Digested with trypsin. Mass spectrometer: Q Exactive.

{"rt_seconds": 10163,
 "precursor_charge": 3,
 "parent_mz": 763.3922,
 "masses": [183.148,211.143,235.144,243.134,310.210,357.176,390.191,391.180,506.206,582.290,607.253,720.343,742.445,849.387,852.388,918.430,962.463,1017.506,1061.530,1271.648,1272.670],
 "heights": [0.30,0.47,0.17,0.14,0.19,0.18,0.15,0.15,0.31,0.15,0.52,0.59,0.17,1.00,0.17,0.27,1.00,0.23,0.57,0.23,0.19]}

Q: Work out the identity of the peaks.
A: 391.180: y3, 506.206: y4, 607.253: y5, 720.343: y6, 849.387: y7, 962.463: y8, 1061.530: y9, 918.430: b7, 1017.506: b8, 183.148: internal PL-CO, 211.143: internal PL, 243.134: internal IE, 310.210: internal VPL, 357.176: internal QEV

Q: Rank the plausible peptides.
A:
1. WLQEVFDVPLVIELTDDEK - 99%

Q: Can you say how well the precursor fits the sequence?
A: m/z (calc) = 763.3947; error = -3.3 ppm.

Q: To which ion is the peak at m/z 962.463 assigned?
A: Peak m/z 962.463 -> y8: the last 8 residues (IELTDDEK), charge 1+.

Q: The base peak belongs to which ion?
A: Identity of m/z 849.387: y7 - the last 7 residues (ELTDDEK), charge 1+.

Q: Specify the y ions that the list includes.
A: y3, y4, y5, y6, y7, y8 and y9.